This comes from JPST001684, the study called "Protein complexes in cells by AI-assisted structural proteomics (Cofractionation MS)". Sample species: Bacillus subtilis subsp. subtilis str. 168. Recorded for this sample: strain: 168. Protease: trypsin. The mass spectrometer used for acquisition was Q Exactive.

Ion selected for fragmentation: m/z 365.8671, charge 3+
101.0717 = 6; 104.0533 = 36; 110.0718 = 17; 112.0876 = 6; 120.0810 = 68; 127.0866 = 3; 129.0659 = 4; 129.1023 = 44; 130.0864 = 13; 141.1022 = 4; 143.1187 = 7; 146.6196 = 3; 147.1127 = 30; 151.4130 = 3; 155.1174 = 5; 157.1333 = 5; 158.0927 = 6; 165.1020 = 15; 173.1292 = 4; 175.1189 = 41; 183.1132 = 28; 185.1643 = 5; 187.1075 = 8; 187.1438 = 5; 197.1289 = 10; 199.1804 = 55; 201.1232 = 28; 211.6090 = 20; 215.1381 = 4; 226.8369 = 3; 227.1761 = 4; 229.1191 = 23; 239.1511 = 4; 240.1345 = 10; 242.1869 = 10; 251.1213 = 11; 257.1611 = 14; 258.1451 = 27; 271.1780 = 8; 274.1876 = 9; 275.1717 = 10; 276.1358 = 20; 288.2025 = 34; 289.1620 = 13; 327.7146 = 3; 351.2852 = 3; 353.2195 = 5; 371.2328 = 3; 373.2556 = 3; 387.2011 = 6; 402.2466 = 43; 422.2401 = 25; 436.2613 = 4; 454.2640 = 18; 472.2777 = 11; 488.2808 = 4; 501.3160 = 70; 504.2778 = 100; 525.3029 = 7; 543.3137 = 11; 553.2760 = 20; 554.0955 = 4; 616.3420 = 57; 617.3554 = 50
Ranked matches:
* KLETAMFQK	99%
Mods: none
Molecular formula: C49H82N12O14S
Precursor mass error: +0.0 ppm
From protein: Putative cysteine ligase BshC (bshC, P55342)
Location: 239-247
Taxon: Bacillus subtilis
Neutral mass: 1094.579 Da
Fragment ions:
ion	m/z
Imm-Q	101.07
Imm-M	104.05
Imm-F	120.08
y_1-H2O	129.10
y_1-NH3	130.09
y_1	147.11
b_2	242.19
y_2-H2O	257.16
y_2-NH3	258.15
y_2	275.17
b_3-H2O	353.22
b_3	371.23
y_3	422.24
b_4-H2O	454.26
b_4	472.28
b_5-H2O	525.30
b_5	543.31
y_4	553.28